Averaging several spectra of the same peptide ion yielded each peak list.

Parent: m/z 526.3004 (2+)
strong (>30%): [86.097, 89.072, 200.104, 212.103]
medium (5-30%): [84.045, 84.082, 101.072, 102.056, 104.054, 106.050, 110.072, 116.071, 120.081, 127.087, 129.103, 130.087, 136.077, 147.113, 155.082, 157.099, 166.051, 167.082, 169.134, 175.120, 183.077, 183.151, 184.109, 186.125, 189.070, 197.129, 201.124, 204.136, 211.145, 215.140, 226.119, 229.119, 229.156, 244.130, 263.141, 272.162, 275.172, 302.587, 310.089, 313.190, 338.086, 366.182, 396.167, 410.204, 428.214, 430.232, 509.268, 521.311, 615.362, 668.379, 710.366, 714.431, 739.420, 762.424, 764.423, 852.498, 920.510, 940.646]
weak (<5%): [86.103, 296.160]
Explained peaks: 147.113 (y1) | 204.136 (y2) | 275.172 (y3) | 521.311 (y5) | 668.379 (y6) | 739.420 (y7) | 852.498 (y8) | 200.104 (b2) | 313.190 (b3) | 129.103 (y1-H2O) | 130.087 (y1-NH3) | 186.125 (y2-H2O) | 183.077 (b2-NH3) | 296.160 (b3-NH3) | 366.182 (int. AFF) | 84.045 (Q-NH3 immonium) | 84.082 (K-NH3 immonium) | 86.097 (L/I immonium) | 101.072 (Q immonium) | 120.081 (F immonium)
Match: AQLAFFVAGK (prob. 99%)
Mods: none
Intensity explained: 43%
Source protein: USG-1 protein (usg, P08390)

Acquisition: organism=Escherichia coli. The experiment used HCD for fragmentation.